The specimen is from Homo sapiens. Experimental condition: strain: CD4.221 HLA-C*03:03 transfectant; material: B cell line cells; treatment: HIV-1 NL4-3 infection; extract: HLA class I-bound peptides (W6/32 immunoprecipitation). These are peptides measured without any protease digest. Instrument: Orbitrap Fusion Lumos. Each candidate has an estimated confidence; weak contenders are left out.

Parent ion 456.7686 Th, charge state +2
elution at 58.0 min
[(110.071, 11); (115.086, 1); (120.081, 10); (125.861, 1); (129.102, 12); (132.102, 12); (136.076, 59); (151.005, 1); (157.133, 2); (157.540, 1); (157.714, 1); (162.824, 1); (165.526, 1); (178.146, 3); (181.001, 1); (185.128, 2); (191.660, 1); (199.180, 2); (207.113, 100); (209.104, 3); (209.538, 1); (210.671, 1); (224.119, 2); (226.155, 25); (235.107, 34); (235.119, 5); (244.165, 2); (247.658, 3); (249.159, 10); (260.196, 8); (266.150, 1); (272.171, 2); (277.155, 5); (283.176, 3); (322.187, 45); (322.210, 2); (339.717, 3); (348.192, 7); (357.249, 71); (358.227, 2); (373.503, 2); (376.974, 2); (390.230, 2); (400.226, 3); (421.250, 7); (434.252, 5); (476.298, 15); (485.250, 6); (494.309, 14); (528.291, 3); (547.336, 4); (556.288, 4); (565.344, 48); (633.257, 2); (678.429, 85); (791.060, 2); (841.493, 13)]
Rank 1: AYIAHPKL, 99%
Modified residues: none | Theoretical neutral mass: 911.5229 Da | Precursor mass error: -0.3 ppm | Explained intensity: 90% | Backbone bonds with an ion: 7 of 7 | Source protein: Large ribosomal subunit protein eL29 (RPL29, P47914) | Organism: Homo sapiens | Precursor neutral mass: 911.523 Da | Residues whose order the peaks leave open: none
Fragment matches: y1 (132.102) | y2 (260.196) | y3 (357.249) | y4 (494.309) | y4²⁺ (247.658) | y5 (565.344) | y5²⁺ (283.176) | y6 (678.429) | y6²⁺ (339.717) | y7 (841.493) | y7²⁺ (421.250) | b2 (235.107) | b3 (348.192) | b5 (556.288) | y4-H2O (476.298) | a2 (207.113) | a5 (528.291) | int. IA-CO (157.133) | int. IA (185.128) | int. AH (209.104) | int. PK (226.155) | int. HP (235.119) | int. YI-CO (249.159) | int. YI (277.155) | int. IAH (322.187) | int. AHPK (434.252) | int. YIAH (485.250) | Imm-H (110.071) | Imm-Y (136.076)